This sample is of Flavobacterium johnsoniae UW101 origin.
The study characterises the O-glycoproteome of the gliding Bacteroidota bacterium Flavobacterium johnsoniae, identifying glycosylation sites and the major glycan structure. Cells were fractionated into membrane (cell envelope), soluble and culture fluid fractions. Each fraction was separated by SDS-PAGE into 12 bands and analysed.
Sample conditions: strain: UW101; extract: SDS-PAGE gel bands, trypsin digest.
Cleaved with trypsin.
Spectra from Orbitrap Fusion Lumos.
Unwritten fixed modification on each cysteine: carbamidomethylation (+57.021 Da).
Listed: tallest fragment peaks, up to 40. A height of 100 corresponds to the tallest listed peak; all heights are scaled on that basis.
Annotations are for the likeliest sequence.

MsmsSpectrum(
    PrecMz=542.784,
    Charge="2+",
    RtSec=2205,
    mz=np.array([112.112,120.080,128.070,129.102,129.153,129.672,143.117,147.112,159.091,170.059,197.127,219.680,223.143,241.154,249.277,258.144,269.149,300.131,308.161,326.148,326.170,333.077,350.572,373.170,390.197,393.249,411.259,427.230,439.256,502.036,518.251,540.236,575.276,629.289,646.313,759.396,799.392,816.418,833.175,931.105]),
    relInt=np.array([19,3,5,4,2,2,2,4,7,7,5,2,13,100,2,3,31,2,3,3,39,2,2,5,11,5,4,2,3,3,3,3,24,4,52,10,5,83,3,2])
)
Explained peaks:
147.112	y1
390.197	y3
518.251	y4
575.276	y5
646.313	y6
759.396	y7
816.418	y8
269.149	b2
326.170	b3
439.256	b4
129.102	y1-18
258.144	y2-18
373.170	y3-17
629.289	y6-17
799.392	y8-17
308.161	b3-18
128.070	a1
241.154	a2
411.259	a4
300.131	GQN internal
First choice: [Delta:H(2)C(2)]-ELGLAGQNEK (good)
Modified residues: an acetaldehyde adduct on the N-terminus; Protein match: Phospho-N-acetylmuramoyl-pentapeptide-transferase (mraY, A5FIY0); Order not shown by the fragments: E1-L2, N8-E9